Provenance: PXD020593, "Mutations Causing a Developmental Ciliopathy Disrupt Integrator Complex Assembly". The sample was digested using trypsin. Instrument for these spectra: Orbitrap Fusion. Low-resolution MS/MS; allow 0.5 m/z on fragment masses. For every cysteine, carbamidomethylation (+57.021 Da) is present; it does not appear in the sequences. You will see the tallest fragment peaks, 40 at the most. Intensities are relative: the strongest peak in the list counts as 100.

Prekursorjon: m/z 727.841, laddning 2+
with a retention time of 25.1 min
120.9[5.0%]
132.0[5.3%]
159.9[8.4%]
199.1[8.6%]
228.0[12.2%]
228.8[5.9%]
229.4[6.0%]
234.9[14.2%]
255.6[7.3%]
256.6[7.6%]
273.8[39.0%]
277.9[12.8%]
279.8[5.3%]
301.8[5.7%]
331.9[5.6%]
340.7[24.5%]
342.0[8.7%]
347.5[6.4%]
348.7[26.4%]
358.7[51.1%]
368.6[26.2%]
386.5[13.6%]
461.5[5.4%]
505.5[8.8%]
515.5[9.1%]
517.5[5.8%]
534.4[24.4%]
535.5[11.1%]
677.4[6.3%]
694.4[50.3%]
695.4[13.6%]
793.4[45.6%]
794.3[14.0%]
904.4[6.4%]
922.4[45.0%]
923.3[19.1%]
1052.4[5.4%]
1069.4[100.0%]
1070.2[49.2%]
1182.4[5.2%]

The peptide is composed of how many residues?
13 residues.

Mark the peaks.
534.4 -> y4, 694.4 -> y5 +C, 793.4 -> y6 +V, 922.4 -> y7 +E, 1069.4 -> y8 +F, 1182.4 -> y9 +I, 386.5 -> b5, 677.4 -> y5-NH3, 1052.4 -> y8-NH3, 199.1 -> b3-NH3, 515.5 -> b6-H2O, 695.4 -> y5 isotope, 794.3 -> y6 isotope, 923.3 -> y7 isotope, 1070.2 -> y8 isotope

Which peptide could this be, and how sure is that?
GTGGIFEVCWNSK - 0.99

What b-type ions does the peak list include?
b5.